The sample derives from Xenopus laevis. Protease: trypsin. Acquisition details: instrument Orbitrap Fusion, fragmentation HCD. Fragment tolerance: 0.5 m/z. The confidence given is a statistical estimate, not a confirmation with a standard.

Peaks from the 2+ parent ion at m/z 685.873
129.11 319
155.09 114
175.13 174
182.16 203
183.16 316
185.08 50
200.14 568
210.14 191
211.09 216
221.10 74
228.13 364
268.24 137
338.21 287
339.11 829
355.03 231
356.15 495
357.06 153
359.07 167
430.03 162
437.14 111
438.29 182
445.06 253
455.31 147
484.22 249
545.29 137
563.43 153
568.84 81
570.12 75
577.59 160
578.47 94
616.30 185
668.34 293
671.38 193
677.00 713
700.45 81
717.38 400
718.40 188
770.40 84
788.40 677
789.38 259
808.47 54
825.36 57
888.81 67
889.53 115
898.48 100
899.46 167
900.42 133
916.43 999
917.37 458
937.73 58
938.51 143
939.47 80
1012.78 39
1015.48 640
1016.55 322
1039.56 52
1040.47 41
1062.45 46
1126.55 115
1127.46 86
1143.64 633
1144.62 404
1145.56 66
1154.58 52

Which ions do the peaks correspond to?
175.13 y1, 545.29 y4, 616.30 y5, 717.38 y6, 788.40 y7, 916.43 y8, 1015.48 y9, 1143.64 y10, 228.13 b2, 356.15 b3, 455.31 b4, 770.40 y7-H2O, 898.48 y8-H2O, 899.46 y8-NH3, 1126.55 y10-NH3, 563.43 y10-H2O++, 210.14 b2-H2O, 211.09 b2-NH3, 338.21 b3-H2O, 339.11 b3-NH3, 437.14 b4-H2O, 438.29 b4-NH3, 808.47 b8-H2O, 938.51 b9-NH3, 200.14 a2, 677.00 precursor-H2O++, 357.06 b3 iso1, 718.40 y6 iso1, 789.38 y7 iso1, 917.37 y8 iso1, 939.47 b9-NH3 iso1, 1016.55 y9 iso1, 1127.46 y10-NH3 iso1, 1144.62 y10 iso1

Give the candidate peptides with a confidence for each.
QVQVQATAEQIR - almost certain, 99%

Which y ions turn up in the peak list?
y1, y4, y5, y6, y7, y8, y9 and y10.